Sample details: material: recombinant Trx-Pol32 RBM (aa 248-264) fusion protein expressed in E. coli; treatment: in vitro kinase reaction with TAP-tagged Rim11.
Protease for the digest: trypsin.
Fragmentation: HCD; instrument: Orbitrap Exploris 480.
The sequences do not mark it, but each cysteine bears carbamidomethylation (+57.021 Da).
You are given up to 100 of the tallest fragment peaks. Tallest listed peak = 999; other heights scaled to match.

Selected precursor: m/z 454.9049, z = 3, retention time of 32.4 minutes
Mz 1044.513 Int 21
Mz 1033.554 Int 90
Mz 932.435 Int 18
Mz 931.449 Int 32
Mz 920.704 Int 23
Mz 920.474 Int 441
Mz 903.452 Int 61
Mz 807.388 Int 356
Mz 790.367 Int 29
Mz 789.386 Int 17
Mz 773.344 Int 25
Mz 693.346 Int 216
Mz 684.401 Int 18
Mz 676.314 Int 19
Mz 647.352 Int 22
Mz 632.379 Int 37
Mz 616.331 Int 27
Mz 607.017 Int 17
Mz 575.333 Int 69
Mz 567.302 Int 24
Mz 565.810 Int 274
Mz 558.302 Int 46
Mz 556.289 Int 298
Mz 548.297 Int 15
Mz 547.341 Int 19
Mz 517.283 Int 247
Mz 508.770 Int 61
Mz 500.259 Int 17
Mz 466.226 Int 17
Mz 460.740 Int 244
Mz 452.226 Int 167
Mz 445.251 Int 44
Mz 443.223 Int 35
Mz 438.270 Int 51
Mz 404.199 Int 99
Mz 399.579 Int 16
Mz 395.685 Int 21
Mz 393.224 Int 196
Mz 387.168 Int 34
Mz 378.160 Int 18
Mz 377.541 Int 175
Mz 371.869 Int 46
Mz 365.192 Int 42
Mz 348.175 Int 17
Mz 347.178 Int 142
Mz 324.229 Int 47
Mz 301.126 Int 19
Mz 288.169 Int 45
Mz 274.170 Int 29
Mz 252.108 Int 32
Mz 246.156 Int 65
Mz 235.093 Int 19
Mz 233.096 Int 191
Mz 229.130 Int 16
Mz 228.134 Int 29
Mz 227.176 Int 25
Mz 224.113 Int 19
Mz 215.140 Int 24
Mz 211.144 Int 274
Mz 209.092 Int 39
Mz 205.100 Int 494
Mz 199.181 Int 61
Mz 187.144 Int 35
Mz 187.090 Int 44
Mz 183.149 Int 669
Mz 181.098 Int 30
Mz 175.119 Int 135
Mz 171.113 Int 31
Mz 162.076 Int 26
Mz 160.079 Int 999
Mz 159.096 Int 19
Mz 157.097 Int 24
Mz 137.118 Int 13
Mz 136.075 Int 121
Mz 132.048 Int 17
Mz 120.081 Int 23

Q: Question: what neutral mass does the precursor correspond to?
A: (m/z − 1.00728) × 3 = 1361.693 Da.

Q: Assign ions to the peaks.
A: y1 = 175.119, y2 = 246.156, y3 = 393.224, y4 = 556.289, y5 = 693.346, y5++ = 347.178, y6 = 807.388, y6++ = 404.199, y7 = 920.474, y7++ = 460.740, y8 = 1033.554, y8++ = 517.283, y9++ = 565.810, y9+++ = 377.541, y10++ = 616.331, b2 = 233.096, y2-NH3 = 229.130, y5-NH3 = 676.314, y6-NH3 = 790.367, y6-NH3++ = 395.685, y7-NH3 = 903.452, y7-NH3++ = 452.226, y8-NH3++ = 508.770, a2 = 205.100, PI-CO internal = 183.149, IL-CO internal = 199.181, PI internal = 211.144, NH-CO internal = 224.113, IL internal = 227.176, LN internal = 228.134, NH internal = 252.108, PIL internal = 324.229, LNH internal = 365.192, PILN internal = 438.270, PILNH internal = 575.333, immonium F = 120.081, immonium Y = 136.075

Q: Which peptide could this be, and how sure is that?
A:
#1 MTPILNHYFAR, probability 99%